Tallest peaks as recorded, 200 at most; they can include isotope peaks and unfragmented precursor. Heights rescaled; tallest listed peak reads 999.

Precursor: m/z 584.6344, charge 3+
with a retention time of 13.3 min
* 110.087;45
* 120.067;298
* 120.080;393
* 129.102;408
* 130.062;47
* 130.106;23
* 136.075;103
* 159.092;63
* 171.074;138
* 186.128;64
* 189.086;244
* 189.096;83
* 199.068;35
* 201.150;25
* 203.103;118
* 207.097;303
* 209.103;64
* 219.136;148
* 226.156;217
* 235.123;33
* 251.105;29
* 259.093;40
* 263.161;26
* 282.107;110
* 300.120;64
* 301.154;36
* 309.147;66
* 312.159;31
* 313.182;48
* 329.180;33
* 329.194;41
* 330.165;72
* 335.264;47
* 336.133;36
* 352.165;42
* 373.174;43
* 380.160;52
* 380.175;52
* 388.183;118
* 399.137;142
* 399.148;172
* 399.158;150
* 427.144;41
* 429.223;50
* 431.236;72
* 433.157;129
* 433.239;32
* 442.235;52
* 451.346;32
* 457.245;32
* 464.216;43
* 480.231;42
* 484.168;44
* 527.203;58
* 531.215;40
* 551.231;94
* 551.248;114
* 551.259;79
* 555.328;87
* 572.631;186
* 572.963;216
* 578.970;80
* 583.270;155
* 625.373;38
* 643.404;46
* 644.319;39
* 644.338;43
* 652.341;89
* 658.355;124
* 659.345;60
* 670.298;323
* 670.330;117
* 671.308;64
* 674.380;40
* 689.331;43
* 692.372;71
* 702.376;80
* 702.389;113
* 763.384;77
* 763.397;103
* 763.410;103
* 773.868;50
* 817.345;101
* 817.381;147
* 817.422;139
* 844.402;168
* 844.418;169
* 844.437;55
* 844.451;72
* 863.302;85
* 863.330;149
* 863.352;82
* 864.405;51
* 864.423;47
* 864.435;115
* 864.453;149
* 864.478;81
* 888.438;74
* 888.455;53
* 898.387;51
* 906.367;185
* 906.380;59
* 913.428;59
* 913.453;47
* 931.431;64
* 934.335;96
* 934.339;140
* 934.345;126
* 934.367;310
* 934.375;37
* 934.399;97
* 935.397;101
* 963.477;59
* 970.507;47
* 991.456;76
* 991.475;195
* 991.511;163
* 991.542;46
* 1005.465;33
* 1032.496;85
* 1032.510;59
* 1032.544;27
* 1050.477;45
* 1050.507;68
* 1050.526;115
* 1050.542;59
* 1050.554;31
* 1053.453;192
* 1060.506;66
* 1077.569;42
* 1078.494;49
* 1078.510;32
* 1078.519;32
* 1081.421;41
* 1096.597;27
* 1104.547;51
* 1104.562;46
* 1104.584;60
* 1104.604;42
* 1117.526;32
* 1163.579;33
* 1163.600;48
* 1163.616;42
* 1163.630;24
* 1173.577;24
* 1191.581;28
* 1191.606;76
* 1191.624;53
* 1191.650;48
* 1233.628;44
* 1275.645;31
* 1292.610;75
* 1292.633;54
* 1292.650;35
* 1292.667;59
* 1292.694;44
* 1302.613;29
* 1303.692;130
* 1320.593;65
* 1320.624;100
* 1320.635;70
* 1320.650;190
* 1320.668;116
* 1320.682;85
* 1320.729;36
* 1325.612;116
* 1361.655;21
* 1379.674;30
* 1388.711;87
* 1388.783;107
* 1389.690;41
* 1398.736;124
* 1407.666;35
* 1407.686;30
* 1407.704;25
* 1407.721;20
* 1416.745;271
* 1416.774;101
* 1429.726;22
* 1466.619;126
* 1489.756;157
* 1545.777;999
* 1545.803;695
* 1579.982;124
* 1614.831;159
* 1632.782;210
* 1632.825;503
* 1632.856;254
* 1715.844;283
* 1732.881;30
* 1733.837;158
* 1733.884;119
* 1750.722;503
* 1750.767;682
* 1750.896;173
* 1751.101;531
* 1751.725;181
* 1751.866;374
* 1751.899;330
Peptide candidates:
* PKSELFGETARSIEST [firm]
PTMs: none | Formula: C75H122N20O28 | Calculated mass: 1750.8737 Da | Mass error: +4.3 ppm | Matched intensity: 19% | Cleavages seen: 10 of 15 | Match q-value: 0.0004 | Protein: Agrin (AGRN, O00468) | Species: Homo sapiens
Matched peaks: 1545.803 is b14, 1632.825 is b15, 120.080 is immonium F, 207.097 is y2, 120.067 is y1, 1416.745 is b13, 189.086 is y2-H2O, 226.156 is b2, 1614.831 is b15-H2O, 1398.736 is b13-H2O, 864.435 is y8, 763.397 is y7, 652.341 is b12 2+, 1032.496 is y10-H2O, 702.376 is b6, 888.438 is b8, 330.165 is int. SEL, 1050.507 is y10, 442.235 is b4, 313.182 is b3, 329.194 is int. TAR, 1292.650 is y12-H2O

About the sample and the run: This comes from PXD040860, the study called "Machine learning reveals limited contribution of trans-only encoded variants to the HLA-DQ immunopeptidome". Sample origin: Homo sapiens. Sample preparation did not include digestion with a protease. Measured on TripleTOF 5600.